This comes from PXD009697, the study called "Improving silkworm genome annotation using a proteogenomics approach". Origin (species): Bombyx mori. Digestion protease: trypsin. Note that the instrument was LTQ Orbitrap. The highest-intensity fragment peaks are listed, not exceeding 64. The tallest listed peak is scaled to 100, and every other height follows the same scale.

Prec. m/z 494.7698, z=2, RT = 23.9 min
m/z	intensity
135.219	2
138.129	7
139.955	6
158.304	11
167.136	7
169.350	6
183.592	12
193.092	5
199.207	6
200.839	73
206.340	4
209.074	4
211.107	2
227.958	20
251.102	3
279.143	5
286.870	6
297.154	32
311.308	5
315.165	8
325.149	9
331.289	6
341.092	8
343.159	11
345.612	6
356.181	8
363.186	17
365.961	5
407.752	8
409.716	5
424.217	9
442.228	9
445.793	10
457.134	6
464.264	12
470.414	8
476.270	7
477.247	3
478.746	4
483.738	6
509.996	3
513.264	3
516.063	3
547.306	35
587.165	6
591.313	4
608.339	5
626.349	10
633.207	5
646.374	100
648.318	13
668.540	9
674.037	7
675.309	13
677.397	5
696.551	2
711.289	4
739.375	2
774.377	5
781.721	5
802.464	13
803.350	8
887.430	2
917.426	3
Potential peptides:
  ADGVVAISQ(+0.98)K (confidence 0.98)
PTMs: deamidation on Q9; Calculated monoisotopic mass: 987.5237 Da; Precursor mass error: +1.4 ppm; Explained intensity: 37%; Precursor neutral mass: 987.525 Da; Stretches of unproven order: A1-D2, G3-V4, S8-K10
Matched peaks: a4 at 315.165, b4-H2O at 325.149, b4 at 343.159, y3 at 363.186, b5-H2O at 424.217, b5 at 442.228, y4 at 476.270, b6 at 513.264, y5 at 547.306, b7-H2O at 608.339, b7 at 626.349, y6 at 646.374, y8 at 802.464